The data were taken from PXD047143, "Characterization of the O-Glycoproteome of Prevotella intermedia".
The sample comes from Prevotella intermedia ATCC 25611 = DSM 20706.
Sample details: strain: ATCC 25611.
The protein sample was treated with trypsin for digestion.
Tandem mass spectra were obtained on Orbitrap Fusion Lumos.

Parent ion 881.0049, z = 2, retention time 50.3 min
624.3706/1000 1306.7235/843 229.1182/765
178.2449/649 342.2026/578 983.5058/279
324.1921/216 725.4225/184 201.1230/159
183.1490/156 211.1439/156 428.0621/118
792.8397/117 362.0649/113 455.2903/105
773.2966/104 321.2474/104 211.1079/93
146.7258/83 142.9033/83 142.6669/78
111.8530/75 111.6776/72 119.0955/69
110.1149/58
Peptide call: EVLLPIIEETPPPSVK, probability 0.90
PTMs: none | Molecular formula: C82H137N17O25 | Monoisotopic mass: 1759.9972 Da | Error: -1.1 ppm | Intensity explained: 72% | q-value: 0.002 | Taxon: Prevotella intermedia
Fragment ions:
mz,ion
183.1490,int(LP-CO)
201.1230,a2
211.1079,b2-H2O
211.1439,int(LP)
229.1182,b2
324.1921,b3-H2O
342.2026,b3
455.2903,b4
624.3706,y6
725.4225,y7
983.5058,y9
1306.7235,y12